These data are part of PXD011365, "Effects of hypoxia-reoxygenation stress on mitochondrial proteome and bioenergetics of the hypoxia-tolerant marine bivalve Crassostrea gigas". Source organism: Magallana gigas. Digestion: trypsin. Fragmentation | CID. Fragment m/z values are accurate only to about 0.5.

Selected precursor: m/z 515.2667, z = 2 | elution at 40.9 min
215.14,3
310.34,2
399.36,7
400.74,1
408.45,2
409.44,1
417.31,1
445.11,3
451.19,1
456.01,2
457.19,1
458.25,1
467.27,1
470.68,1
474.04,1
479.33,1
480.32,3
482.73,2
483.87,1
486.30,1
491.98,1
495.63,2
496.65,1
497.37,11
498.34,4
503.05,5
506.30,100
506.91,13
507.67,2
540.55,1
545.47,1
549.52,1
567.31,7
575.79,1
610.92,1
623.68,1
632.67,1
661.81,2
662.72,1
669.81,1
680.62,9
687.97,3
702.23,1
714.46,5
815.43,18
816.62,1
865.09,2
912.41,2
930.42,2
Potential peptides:
#1 VDTFSAVYK	confident
Molecular formula: C48H72N10O15 | Monoisotopic mass: 1028.5179 Da | Matched intensity: 63% | Bonds covered: 5 of 8 | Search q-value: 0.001 | Neutral mass: 1028.519 Da | Order not fixed by the main ion series: A6-K9
Labelled peaks: precursor-18^2+ at 506.30; y7 at 815.43; y5 at 567.31; y7-18^2+ at 399.36; y6 at 714.46; b2 at 215.14; b4-18 at 445.11; y4 at 480.32; y8 at 930.42; y7 iso1 at 816.62